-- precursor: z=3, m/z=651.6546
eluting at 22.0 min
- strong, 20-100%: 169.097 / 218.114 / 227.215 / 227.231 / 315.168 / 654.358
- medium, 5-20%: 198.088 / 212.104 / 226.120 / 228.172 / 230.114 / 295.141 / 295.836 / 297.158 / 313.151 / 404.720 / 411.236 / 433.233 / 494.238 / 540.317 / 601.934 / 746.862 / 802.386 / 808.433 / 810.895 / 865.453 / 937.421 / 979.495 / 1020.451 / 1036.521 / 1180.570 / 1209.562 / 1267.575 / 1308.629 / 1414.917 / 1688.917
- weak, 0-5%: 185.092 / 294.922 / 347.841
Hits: {"GSVKPAGGPGGGGGGSQTTQPAQ": 0.90}
Modified residues: none
Mass error: +3.7 ppm
Matched intensity: 66%
Bond coverage: 10 of 22
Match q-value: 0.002
Source protein: Probable ATP-dependent RNA helicase DDX6 (ddx6, A0AC58HUN9)
Protein positions: 23-45
Neutral mass: 1951.942 Da
Residues whose order the peaks leave open: G1-A6, P9-G10, G15-S16, T18-Q20, A22-Q23
Identified fragments:
169.097 → int PA
212.104 → int GGP
218.114 → y2
226.120 → b3-H2O
228.172 → int VK
230.114 → int QT
297.158 → y3-H2O
315.168 → y3
404.720 → b10(2+)
433.233 → b11(2+)
540.317 → b6
654.358 → b8
746.862 → b19-H2O(2+)
808.433 → b10
810.895 → b20-H2O(2+)
865.453 → b11
979.495 → b13
1036.521 → b14
1180.570 → b16
1308.629 → b17

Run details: In terms of species, the sample is from Danio rerio. Digestion: trypsin. Fragmentation was carried out by HCD.